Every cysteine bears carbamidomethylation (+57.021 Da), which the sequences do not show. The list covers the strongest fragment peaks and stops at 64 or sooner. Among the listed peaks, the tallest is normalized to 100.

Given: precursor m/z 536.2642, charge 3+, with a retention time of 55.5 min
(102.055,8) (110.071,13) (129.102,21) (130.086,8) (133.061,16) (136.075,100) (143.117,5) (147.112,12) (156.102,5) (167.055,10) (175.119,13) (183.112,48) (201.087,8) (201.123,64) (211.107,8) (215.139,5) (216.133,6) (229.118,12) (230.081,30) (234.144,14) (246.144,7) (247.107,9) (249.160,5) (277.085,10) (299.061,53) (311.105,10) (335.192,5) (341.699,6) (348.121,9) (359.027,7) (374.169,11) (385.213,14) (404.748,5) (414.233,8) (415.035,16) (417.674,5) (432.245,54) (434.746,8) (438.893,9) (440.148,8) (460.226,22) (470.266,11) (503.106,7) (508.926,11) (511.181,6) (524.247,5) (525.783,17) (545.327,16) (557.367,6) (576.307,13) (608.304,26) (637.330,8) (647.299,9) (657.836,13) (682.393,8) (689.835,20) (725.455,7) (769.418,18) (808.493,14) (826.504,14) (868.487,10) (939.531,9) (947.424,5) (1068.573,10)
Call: EVYM(ox)EAVSHLPTSK
How sure: 99%
Alternative assignments: nothing close
Chemical formula: C70H111N17O24S | Monoisotopic mass: 1605.7709 Da | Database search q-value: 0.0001 | Observed mass: 1605.771 Da | Residues whose order the peaks leave open: E1-V2
Fragment ions:
(102.055,8) [a1] (110.071,13) [imm. H] (129.102,21) [y1-H2O] (130.086,8) [y1-NH3] (133.061,16) [none] (136.075,100) [imm. Y] (143.117,5) [none] (147.112,12) [y1] (156.102,5) [none] (167.055,10) [none] (175.119,13) [none] (183.112,48) [none] (201.087,8) [internal-EA] (201.123,64) [a2] (211.107,8) [b2-H2O] (215.139,5) [none] (216.133,6) [y2-H2O] (229.118,12) [b2] (230.081,30) [none] (234.144,14) [y2] (246.144,7) [none] (247.107,9) [none] (249.160,5) [none] (277.085,10) [internal-M(ox)E] (299.061,53) [none] (311.105,10) [internal-YM(ox)] (335.192,5) [y3] (341.699,6) [y6++] (348.121,9) [internal-M(ox)EA] (359.027,7) [none] (374.169,11) [b3-H2O] (385.213,14) [y7++] (404.748,5) [none] (414.233,8) [y4-H2O] (415.035,16) [none] (417.674,5) [none] (432.245,54) [y4] (434.746,8) [y8++] (438.893,9) [none] (440.148,8) [internal-YM(ox)E] (460.226,22) [y12+++] (470.266,11) [y9++] (503.106,7) [none] (508.926,11) [none] (511.181,6) [none] (524.247,5) [none] (525.783,17) [y10-H2O++] (545.327,16) [y5] (557.367,6) [none] (576.307,13) [y11-CH4SO++] (608.304,26) [y11++] (637.330,8) [none] (647.299,9) [none] (657.836,13) [y12-CH4SO++] (682.393,8) [y6] (689.835,20) [y12++] (725.455,7) [none] (769.418,18) [y7] (808.493,14) [none] (826.504,14) [none] (868.487,10) [y8] (939.531,9) [y9] (947.424,5) [none] (1068.573,10) [y10]

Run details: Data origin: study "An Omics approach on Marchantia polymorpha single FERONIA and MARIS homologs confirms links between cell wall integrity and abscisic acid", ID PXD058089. Organism of origin: Marchantia polymorpha. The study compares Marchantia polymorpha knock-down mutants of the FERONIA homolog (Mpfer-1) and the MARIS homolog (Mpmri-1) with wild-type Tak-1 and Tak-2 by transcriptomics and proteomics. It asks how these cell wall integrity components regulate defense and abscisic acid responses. Recorded for this sample: run type: fraction series; material: thallus with rhizoids; pooled conditions: Tak-1, Tak-2, Mpfer-1, Mpmri-1; extract: strong cation exchange fractionation; fraction: SCX fraction 7. Enzyme: trypsin. The fragmentation method was HCD, and the measurements were made on Q Exactive Plus.